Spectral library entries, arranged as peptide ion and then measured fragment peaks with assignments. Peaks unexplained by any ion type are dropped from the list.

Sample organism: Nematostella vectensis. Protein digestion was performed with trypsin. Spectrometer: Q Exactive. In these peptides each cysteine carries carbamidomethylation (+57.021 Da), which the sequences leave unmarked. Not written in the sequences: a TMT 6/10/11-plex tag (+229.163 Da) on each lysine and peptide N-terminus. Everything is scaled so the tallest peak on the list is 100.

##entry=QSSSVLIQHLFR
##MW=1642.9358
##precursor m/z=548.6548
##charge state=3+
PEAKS
101.071:15.0(imm. Q) 110.071:51.1(imm. H) 112.087:3.4(imm. R-NH3) 120.081:9.4(imm. F)
158.092:4.1(y_1-NH3) 175.118:37.0(y_1) 199.180:10.3(int LI-CO) 223.155:9.6(int HL-CO)
227.174:3.0(int LI) 230.169:23.1(tag ion) 233.164:4.0(int LF-CO) 242.149:4.0(int IQ)
251.150:15.6(int HL) 261.159:3.1(int LF) 266.124:7.6(int QH) 305.159:4.8(y_2-NH3)
322.186:23.7(y_2) 330.233:4.0(a_1) 358.227:14.1(b_1) 379.208:12.9(int IQH)
418.245:4.0(y_3-NH3) 435.270:30.5(y_3) 445.259:10.3(b_2) 492.292:5.1(int LIQH)
504.296:3.5(a_3) 514.280:8.8(b_3-H2O) 532.292:19.8(b_3) 555.302:8.9(y_4-NH3)
572.329:75.4(y_4) 601.312:45.4(b_4-H2O) 619.323:100.0(b_4) 683.360:22.0(y_5-NH3)
690.396:27.0(a_5) 700.385:92.1(y_5) 718.391:95.1(b_5) 803.479:4.6(a_6)
813.470:48.0(y_6) 831.474:58.9(b_6) 926.553:28.1(y_7) 944.559:7.7(b_7)
1072.617:4.8(b_8)
Est. probability: 99%

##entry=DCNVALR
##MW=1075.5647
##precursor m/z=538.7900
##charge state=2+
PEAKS
112.087:12.8(imm. R-NH3) 133.043:5.9(imm. C(cam)) 158.092:25.5(y_1-NH3) 175.118:100.0(y_1)
230.169:58.8(tag ion) 271.176:12.2(y_2-NH3) 288.202:4.3(y_2) 342.212:5.2(y_3-NH3)
345.196:16.8(b_1) 359.239:4.6(y_3) 374.149:5.4(int CNV) 505.226:8.1(b_2)
572.349:4.2(y_5) 591.274:6.8(a_3) 619.269:49.3(b_3) 690.341:20.3(a_4)
718.337:41.1(b_4) 732.380:40.0(y_6) 761.378:6.9(a_5) 789.374:57.0(b_5)
Est. probability: 99%

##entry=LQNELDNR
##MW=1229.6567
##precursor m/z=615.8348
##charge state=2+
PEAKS
101.071:2.7(imm. Q) 102.055:4.6(imm. E) 112.087:5.6(imm. R-NH3) 157.108:1.7(y_1-H2O)
158.092:7.4(y_1-NH3) 175.118:25.1(y_1) 230.169:38.6(tag ion) 271.150:1.6(y_2-H2O)
272.134:22.8(y_2-NH3) 289.160:100.0(y_2) 315.257:10.0(a_1) 343.252:16.4(b_1)
372.149:1.4(int QNE) 387.161:2.7(y_3-NH3) 404.189:1.9(y_3) 471.310:13.5(b_2)
517.270:5.8(y_4) 557.358:2.5(a_3) 585.352:9.1(b_3) 606.829:2.6(parent-H2O++)
607.320:10.5(parent-NH3++) 646.313:2.0(y_5) 686.400:7.8(a_4) 714.394:21.7(b_4)
743.326:2.0(y_6-NH3) 760.355:3.8(y_6) 799.482:2.9(a_5) 827.477:7.2(b_5)
870.403:2.2(y_7-H2O) 888.411:5.8(y_7) 925.480:3.0(b_6-NH3) 942.504:48.6(b_6)
Est. probability: 99%